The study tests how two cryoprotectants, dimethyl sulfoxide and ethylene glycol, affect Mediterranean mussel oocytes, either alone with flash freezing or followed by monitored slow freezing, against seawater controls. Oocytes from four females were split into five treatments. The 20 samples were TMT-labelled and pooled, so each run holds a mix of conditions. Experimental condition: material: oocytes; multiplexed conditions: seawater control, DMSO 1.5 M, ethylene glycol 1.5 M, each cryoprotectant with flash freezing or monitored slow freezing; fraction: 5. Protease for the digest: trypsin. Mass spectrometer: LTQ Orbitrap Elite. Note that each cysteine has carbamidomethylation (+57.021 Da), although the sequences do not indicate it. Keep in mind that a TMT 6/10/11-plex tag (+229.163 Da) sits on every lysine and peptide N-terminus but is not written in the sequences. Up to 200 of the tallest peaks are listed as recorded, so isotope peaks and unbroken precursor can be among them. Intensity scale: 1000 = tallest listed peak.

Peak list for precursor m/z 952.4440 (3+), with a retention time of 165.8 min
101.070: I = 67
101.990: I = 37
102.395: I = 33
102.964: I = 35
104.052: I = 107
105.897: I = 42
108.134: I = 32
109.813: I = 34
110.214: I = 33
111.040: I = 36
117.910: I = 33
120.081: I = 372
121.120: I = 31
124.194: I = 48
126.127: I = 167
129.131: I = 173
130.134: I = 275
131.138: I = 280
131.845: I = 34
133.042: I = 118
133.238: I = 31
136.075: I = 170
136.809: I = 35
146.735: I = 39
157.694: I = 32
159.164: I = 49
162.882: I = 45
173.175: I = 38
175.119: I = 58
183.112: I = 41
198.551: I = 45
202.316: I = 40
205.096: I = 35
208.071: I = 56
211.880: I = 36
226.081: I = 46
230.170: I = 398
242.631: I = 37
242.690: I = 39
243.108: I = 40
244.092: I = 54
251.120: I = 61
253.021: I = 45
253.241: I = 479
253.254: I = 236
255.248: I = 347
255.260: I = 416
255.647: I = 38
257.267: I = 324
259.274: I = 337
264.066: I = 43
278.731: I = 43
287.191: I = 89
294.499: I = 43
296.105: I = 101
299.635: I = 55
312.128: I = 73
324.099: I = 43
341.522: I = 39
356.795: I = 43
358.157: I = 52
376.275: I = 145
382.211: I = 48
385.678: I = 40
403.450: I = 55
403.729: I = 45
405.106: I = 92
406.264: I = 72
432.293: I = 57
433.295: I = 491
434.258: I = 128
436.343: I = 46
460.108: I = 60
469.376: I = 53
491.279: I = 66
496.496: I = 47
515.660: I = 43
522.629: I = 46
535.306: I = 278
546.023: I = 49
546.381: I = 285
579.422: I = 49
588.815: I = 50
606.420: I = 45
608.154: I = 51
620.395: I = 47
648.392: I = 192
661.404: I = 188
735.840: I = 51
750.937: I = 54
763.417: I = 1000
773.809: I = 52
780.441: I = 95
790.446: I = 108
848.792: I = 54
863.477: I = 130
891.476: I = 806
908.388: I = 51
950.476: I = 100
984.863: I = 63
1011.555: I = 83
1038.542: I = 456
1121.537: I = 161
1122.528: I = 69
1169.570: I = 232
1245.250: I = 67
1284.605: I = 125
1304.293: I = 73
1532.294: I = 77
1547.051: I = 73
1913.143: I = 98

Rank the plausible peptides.
GFTLDQFMNQCYGNCEDLGK (prob. 0.99)

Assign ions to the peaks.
{"101.070": "immonium Q", "104.052": "immonium M", "120.081": "immonium F", "126.127": "reporter ion", "129.131": "reporter ion", "130.134": "reporter ion", "131.138": "reporter ion", "133.042": "immonium C(cam)", "136.075": "immonium Y", "230.170": "whole tag", "243.108": "internal NQ", "244.092": "internal DQ", "287.191": "b1", "296.105": "internal CY-CO", "324.099": "internal CY", "358.157": "internal EDL", "376.275": "y1", "405.106": "internal CED", "406.264": "a2", "433.295": "y2", "434.258": "b2", "535.306": "b3", "546.381": "y3", "620.395": "a4", "648.392": "b4", "661.404": "y4", "763.417": "b5", "790.446": "y5", "863.477": "a6", "891.476": "b6", "950.476": "y6", "1038.542": "b7", "1121.537": "y8", "1169.570": "b8", "1284.605": "y9"}

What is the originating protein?
2-oxoisovalerate dehydrogenase subunit alpha (MGAL_10B037925, A0A8B6FVV4), residues 151 to 170.

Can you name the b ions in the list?
b1, b2, b3, b4, b5, b6, b7 and b8.

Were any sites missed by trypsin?
Zero missed sites.

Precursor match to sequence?
Calculated m/z: 952.4449; error: -1.0 ppm.